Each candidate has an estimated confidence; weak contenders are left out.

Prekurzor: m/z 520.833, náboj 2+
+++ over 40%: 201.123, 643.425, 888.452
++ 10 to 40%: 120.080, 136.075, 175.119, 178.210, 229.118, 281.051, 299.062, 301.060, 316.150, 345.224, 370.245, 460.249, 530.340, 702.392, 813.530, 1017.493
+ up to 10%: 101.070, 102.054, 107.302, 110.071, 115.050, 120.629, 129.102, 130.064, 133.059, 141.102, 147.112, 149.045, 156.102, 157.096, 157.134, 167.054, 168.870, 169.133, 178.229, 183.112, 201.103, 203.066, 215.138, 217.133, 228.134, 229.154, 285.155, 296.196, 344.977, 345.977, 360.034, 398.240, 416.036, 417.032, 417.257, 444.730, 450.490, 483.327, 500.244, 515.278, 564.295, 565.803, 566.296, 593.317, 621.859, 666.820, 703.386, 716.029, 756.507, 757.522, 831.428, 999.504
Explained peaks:
y1 +R	175.119
y2 +K(gg)	417.257
y3 +L	530.340
y4 +I	643.425
y5 +L	756.507
y6 +G	813.530
b2 +GG	115.050
b3 +L	228.134
b4 +G	285.155
b5 +L	398.240
y5-NH3^2	370.245
Top hit: GGLGLILK(gg)R 99%
PTMs: a diglycine remnant of ubiquitin on K8 | Formula: C46H85N15O12 | Theoretical neutral mass: 1039.6502 Da | Explained intensity: 23% | Bond coverage: 7 of 8 | Protein match: 26S proteasome non-ATPase regulatory subunit 10 (PSMD10, O75832) | Residues: 214-222 | Organism: Homo sapiens

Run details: Species of origin: Homo sapiens. The protease used was trypsin. MS2 spectra: HCD, acquired on Orbitrap Fusion Lumos.